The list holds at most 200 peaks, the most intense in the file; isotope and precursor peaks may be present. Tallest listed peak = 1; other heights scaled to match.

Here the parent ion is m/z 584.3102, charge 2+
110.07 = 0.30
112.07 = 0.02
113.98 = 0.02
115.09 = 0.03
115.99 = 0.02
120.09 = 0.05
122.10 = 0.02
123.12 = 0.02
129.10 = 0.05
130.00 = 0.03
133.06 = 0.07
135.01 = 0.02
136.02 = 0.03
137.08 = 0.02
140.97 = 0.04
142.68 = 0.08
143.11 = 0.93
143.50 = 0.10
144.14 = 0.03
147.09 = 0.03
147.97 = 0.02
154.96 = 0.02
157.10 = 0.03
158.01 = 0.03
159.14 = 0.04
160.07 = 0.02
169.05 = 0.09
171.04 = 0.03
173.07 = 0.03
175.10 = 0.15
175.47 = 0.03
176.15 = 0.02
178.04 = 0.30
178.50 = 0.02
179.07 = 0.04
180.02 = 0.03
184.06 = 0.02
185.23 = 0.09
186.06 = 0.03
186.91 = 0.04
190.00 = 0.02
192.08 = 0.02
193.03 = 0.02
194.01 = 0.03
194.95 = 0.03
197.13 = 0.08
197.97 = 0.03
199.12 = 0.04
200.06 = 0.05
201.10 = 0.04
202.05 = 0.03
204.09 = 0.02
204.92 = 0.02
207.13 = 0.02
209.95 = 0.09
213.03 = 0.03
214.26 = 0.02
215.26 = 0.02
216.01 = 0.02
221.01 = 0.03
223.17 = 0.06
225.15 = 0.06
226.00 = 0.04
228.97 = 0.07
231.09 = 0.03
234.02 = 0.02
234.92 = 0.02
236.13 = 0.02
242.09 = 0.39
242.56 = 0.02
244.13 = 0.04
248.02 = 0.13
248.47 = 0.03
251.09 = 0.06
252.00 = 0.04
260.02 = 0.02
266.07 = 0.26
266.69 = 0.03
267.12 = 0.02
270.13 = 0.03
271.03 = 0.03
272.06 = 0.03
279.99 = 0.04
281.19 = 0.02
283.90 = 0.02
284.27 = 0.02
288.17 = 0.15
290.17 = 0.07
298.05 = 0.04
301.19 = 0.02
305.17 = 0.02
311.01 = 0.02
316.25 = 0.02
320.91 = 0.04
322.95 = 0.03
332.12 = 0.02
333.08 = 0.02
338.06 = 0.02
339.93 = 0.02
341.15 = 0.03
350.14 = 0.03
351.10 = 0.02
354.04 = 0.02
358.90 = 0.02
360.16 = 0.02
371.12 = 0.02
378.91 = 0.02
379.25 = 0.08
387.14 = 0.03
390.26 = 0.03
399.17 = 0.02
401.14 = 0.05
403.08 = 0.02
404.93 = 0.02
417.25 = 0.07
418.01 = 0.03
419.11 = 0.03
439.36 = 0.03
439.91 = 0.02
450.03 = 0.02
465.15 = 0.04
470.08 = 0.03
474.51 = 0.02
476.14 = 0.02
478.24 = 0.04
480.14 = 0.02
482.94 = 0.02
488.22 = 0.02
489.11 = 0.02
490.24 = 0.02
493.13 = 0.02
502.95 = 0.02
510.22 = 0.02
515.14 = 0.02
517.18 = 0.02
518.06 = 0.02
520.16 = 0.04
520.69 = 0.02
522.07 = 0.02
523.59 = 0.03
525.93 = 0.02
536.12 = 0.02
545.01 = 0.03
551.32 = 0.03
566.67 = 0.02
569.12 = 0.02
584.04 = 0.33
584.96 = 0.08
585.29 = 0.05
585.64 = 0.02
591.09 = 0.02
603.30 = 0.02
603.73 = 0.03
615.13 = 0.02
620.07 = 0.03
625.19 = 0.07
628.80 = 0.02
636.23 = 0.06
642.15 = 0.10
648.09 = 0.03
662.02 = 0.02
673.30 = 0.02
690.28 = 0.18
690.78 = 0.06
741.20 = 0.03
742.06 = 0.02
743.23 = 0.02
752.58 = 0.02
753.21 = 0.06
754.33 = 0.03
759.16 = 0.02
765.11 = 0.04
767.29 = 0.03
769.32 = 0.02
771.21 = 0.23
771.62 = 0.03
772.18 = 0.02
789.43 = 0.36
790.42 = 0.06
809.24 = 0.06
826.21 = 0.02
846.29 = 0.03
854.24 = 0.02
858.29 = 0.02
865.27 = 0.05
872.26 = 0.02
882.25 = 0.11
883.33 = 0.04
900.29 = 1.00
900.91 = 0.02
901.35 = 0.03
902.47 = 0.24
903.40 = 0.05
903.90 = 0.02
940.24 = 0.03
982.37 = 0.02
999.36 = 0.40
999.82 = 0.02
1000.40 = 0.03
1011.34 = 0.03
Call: GAHLVSADELR
Match confidence: very high
Calculated monoisotopic mass: 1166.6044 Da
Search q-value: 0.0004
Measured neutral mass: 1166.606 Da
Residues whose order the peaks leave open: G1-A2, A7-D8
Fragment assignments: 110.07 -> imm(H), 129.10 -> b(2), 175.10 -> y(1), 248.02 -> b(3)-H2O, 266.07 -> b(3), 288.17 -> y(2), 379.25 -> b(4), 417.25 -> y(3), 478.24 -> b(5), 603.30 -> y(5), 690.28 -> y(6), 789.43 -> y(7), 790.42 -> y(7) 13C, 902.47 -> y(8), 903.40 -> y(8) 13C

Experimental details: Digestion protease: trypsin. The experiment used HCD for fragmentation. Expect fragment mass errors of up to 0.5 m/z.